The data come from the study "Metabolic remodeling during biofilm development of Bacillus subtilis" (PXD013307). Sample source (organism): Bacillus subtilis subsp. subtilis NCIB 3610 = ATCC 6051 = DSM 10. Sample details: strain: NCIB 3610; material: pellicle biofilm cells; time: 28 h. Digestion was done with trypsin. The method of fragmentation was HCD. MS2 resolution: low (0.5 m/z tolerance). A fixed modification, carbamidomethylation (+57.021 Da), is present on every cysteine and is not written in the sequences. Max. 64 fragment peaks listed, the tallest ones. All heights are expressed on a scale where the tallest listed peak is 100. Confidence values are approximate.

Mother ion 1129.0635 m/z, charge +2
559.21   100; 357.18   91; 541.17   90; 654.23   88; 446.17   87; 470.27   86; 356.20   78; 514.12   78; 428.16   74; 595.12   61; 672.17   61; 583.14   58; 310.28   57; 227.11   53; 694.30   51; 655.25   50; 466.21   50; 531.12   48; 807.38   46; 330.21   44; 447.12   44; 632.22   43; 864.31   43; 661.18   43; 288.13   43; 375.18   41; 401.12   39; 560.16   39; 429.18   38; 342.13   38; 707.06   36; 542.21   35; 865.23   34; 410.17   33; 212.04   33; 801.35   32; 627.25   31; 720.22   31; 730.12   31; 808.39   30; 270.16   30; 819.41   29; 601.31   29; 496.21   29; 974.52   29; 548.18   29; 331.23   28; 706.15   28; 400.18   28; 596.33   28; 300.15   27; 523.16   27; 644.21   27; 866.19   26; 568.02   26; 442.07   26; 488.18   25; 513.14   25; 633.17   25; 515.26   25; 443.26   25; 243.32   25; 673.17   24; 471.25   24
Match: ASATDILFPNSSMDLVEGVYK (almost certain, 99%)
Molecular formula: C100H157N23O34S | Share of listed intensity explained: 32% | Bonds covered: 8 of 20 | Protein's organism: Bacillus subtilis | Neutral mass: 2256.112 Da | Stretches of unproven order: A1-D5, P9-D14, G18-K21
Labelled peaks:
559.21,b6
541.17,b6-H2O
446.17,b5
428.16,b5-H2O
595.12,y5
672.17,b7
694.30,y6
466.21,y4
807.38,y7
560.16,b6 13C
542.21,b6-H2O 13C
212.04,b3-H2O
801.35,b8-H2O
808.39,y7 13C
819.41,b8
644.21,a7
673.17,b7 13C